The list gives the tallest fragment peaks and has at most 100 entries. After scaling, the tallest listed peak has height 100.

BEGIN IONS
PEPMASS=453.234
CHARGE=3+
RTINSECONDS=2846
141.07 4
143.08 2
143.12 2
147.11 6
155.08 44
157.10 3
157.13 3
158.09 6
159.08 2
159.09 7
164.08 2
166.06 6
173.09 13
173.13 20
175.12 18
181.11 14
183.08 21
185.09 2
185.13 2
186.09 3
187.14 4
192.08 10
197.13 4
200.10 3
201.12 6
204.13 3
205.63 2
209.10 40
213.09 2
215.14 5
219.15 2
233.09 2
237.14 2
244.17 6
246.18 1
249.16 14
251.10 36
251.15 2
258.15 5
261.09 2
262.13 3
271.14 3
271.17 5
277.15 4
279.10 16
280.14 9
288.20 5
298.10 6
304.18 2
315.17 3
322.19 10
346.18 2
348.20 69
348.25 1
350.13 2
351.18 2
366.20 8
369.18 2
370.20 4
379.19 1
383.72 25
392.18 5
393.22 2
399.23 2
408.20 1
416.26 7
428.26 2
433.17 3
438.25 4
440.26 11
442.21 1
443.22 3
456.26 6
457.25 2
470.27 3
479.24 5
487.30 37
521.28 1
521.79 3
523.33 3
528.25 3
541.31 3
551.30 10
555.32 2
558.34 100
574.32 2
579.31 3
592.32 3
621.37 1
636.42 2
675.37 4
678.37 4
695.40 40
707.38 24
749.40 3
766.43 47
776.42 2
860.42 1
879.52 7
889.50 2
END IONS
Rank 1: EADYIAHAAQLR (0.99)
Calculated mass: 1356.6786 Da
Share of listed intensity explained: 69%
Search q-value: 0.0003
Species: Equus caballus
Observed mass: 1356.680 Da
Residues whose order the peaks leave open: E1-A2
Fragment matches:
m/z 143.08: int. AA
m/z 157.13: int. IA-CO
m/z 158.09: y1-NH3
m/z 173.09: a2
m/z 175.12: y1
m/z 181.11: int. AH-CO
m/z 183.08: b2-H2O
m/z 185.13: int. IA
m/z 200.10: int. AQ
m/z 209.10: int. AH
m/z 249.16: int. YI-CO
m/z 251.10: int. DY-CO
m/z 271.14: int. AAQ
m/z 271.17: y2-NH3
m/z 277.15: int. YI
m/z 279.10: int. DY
m/z 280.14: int. AHA
m/z 288.20: y2
m/z 298.10: b3-H2O
m/z 322.19: int. IAH
m/z 348.20: y6++
m/z 350.13: int. ADY
m/z 351.18: int. AHAA
m/z 383.72: y7++
m/z 392.18: int. DYI
m/z 393.22: int. IAHA
m/z 399.23: y3-NH3
m/z 408.20: int. HAAQ
m/z 416.26: y3
m/z 440.26: y8++
m/z 470.27: y4-NH3
m/z 487.30: y4
m/z 521.79: y9++
m/z 541.31: y5-NH3
m/z 558.34: y5
m/z 579.31: y10++
m/z 678.37: y6-NH3
m/z 695.40: y6
m/z 749.40: y7-NH3
m/z 766.43: y7
m/z 879.52: y8

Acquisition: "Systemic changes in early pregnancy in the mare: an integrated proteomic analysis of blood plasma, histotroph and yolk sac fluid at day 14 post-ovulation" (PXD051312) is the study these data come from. Sample: Equus caballus. Peptides were produced with trypsin as the protease. Fragmentation technique: HCD.